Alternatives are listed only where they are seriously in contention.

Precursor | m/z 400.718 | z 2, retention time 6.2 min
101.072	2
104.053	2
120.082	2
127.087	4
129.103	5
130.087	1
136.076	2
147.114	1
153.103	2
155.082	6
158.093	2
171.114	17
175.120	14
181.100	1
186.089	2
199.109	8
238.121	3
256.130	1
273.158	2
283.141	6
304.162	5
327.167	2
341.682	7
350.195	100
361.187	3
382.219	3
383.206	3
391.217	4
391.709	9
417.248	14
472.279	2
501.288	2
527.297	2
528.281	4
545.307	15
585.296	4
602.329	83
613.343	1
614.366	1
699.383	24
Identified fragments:
101.072	immonium Q
127.087	int. PG-CO
155.082	int. PG
158.093	y(1)-NH3
171.114	a(2)
175.120	y(1)
181.100	b(2)-H2O
186.089	int. GQ
199.109	b(2)
238.121	b(3)-H2O
256.130	b(3)
273.158	y(4)(2+)
283.141	int. PGQ
304.162	y(2)
341.682	y(6)-NH3(2+)
350.195	y(6)(2+)
417.248	y(3)
527.297	y(4)-H2O
528.281	y(4)-NH3
545.307	y(4)
585.296	y(5)-NH3
602.329	y(5)
699.383	y(6)
Hits:
1. TPGQIER, 99%
Chemical formula: C33H57N11O12
Calculated monoisotopic mass: 799.4188 Da
Bond coverage: 6 of 6
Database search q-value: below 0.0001
Protein: Methionine aminopeptidase (map, A0A8S0VVW3)
Precursor neutral mass: 799.421 Da

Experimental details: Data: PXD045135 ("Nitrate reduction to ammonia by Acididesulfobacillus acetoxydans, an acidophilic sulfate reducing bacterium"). The material is from Acididesulfobacillus acetoxydans. Experimental condition: strain: DSM 29876; material: cells; medium: anoxic basal medium with glycerol and yeast extract; time: mid-exponential phase; treatment: nitrate as electron acceptor (20 mM nitrate). Proteins were subjected to digestion with trypsin. Fragmentation by HCD; spectra measured on Orbitrap Exploris 480.